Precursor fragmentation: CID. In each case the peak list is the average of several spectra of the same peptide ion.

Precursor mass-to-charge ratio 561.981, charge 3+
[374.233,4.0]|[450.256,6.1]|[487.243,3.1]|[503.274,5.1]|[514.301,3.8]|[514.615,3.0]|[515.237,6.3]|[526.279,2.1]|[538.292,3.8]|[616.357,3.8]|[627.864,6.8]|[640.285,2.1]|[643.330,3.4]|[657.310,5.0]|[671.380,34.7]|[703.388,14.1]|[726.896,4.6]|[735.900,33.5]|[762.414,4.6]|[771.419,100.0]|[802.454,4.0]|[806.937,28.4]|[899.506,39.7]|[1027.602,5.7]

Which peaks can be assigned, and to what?
y(4) 374.23
y(5) +E 503.27
y(6) +L 616.36
y(7) +S 703.39
y(8) +V 802.45
y(9) +P 899.51
y(9)^2 450.26
y(10) +K 1027.60
y(10)^2 514.30
y(12)^2 +NL 627.86
y(13)^2 +S 671.38
y(14)^2 +E 735.90
y(15)^2 +A 771.42
y(15)^3 514.62
y(16)^2 +A 806.94
y(16)^3 538.29
b(7) 657.31
y(14)-18^2 726.90
y(15)-18^2 762.41
b(7)-17 640.29
int. PVSLE 526.28

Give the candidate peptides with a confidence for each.
AAAESNLKPVSLELGGK
Probability: 99%